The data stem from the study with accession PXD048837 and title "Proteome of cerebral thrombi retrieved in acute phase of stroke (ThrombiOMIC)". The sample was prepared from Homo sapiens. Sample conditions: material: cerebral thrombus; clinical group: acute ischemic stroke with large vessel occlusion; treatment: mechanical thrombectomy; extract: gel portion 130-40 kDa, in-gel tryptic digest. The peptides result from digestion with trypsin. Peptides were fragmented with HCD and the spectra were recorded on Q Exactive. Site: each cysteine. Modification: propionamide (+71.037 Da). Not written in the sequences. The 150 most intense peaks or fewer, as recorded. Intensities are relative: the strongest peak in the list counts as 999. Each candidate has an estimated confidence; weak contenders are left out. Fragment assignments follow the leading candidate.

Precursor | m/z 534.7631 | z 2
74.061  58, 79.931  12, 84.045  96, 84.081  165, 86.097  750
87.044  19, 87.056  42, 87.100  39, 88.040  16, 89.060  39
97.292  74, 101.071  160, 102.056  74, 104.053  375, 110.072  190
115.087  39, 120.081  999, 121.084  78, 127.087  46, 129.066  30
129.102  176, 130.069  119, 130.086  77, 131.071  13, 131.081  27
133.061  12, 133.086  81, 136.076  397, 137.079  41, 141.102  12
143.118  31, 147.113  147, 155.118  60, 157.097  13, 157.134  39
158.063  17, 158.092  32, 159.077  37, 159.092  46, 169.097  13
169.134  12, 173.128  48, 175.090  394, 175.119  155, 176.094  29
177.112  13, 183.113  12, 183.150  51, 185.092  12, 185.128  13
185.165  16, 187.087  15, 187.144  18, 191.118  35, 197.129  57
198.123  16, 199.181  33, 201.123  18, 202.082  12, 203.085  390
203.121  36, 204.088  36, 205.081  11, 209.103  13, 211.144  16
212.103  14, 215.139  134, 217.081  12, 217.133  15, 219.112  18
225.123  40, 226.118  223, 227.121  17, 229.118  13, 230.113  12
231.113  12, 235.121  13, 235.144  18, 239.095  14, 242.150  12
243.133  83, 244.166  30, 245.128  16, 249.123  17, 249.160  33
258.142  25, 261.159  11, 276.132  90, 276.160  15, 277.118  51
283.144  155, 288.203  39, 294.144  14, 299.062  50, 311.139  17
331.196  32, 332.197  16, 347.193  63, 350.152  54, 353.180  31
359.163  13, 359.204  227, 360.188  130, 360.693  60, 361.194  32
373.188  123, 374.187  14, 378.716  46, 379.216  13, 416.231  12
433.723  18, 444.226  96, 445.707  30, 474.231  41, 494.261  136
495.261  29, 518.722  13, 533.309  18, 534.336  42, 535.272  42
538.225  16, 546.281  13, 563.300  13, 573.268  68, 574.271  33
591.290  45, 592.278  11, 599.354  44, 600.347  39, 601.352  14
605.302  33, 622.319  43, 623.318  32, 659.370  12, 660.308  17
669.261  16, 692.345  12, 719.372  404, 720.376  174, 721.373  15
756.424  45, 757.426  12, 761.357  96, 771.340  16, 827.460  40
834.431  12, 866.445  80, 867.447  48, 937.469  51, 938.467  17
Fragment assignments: imm. E-H2O (84.045); imm. K-NH3 (84.081); imm. Q (101.071); imm. E (102.056); imm. M (104.053); imm. F (120.081); imm. F+i (121.084); y(1)-H2O (129.102); y(1)-NH3 (130.086); y(1) (147.113); a(2) (175.090); a(2)+i (176.094); b(2) (203.085); b(2)+i (204.088); y(2)-H2O (258.142); y(2) (276.160); y(3) (347.193); b(3) (350.152); y(6)^2 (360.188); y(6)^2+i (360.693); y(6)^2+2i (361.194); FPQ internal (373.188); y(7)^2 (433.723); AFPQ internal (444.226); y(4) (494.261); y(4)+i (495.261); PQFAE internal (573.268); PQFAE internal+i (574.271); y(5) (622.319); y(5)+i (623.318); y(6) (719.372); y(6)+i (720.376); y(6)+2i (721.373); y(7) (866.445); y(7)+i (867.447); y(8) (937.469); y(8)+i (938.467)
Peptide call: MAFPQFAEK (near certain, 99%)
Elemental formula: C50H73N11O13S; Calculated monoisotopic mass: 1067.5110 Da; Backbone bonds with an ion: 8 of 8; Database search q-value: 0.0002; From protein: Ubiquitin carboxyl-terminal hydrolase 14 (USP14, P54578); Organism: Homo sapiens; Specificity: one end was not made by the enzyme